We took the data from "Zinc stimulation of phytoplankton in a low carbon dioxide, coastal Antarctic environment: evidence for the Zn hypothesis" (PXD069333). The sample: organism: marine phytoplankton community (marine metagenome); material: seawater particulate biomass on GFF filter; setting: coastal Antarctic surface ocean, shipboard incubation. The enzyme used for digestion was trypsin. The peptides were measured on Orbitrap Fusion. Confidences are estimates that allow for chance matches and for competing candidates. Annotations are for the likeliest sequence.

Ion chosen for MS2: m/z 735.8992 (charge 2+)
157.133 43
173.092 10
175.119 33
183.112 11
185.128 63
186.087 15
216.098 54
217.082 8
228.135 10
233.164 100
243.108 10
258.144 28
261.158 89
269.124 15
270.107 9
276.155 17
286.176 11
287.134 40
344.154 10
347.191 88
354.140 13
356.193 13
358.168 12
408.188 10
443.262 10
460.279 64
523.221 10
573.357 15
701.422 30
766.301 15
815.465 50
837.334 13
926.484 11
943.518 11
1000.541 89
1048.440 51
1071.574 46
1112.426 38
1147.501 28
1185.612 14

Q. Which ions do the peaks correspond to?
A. 276.155 (y2) | 347.191 (y3) | 460.279 (y4) | 573.357 (y5) | 701.422 (y7) | 815.465 (y8) | 943.518 (y9) | 1000.541 (y10) | 1071.574 (y11) | 1185.612 (y12) | 185.128 (b2) | 286.176 (b3) | 258.144 (y2-H2O) | 926.484 (y9-NH3) | 157.133 (a2) | 173.092 (internal AT) | 186.087 (internal NA) | 216.098 (internal TN) | 243.108 (internal QN) | 269.124 (internal ATN-H2O) | 287.134 (internal ATN) | 344.154 (internal TNAG) | 356.193 (internal NGAI)

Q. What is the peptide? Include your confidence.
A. IATNAGQNGAIIAEK (confidence 99%)

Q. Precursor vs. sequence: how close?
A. The mass error is 0.0 ppm, as the calculated m/z is 735.8992.